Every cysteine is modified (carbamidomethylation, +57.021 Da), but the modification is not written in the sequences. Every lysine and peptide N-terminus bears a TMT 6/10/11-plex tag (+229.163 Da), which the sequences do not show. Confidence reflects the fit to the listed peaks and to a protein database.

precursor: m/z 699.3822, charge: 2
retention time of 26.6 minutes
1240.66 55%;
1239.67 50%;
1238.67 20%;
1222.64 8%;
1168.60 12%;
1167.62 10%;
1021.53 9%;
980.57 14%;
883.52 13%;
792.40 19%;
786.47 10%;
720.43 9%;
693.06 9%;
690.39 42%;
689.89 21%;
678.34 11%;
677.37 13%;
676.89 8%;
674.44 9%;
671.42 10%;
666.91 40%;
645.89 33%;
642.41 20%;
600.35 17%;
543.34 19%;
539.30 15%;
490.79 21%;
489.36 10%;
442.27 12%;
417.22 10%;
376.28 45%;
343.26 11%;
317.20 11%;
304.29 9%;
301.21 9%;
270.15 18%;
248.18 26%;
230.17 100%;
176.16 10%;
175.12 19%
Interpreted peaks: {"376.28": "y1", "720.43": "y5", "317.20": "b1", "678.34": "b4", "230.17": "tag ion"}
Leading candidate: STMEGGVMK [90%]
Chemical formula: C53[13C]8H106N12[15N]2O18S2 | Theoretical neutral mass: 1396.7460 Da | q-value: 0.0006 | Protein: 1-phosphatidylinositol 4,5-bisphosphate phosphodiesterase gamma-2 (Plcg2, P24135) | Position in protein: 590-598 | Protein's organism: Rattus norvegicus | Stretches of unproven order: T2-E4, G5-M8

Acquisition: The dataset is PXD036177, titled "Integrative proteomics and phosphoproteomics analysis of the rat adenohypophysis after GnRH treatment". The sample is from Rattus norvegicus. Sample conditions: material: adenohypophysis; multiplexed conditions: negative control and GnRH (gonadorelin) treated. Protease: trypsin. MS/MS on Q Exactive HF, fragmentation by HCD.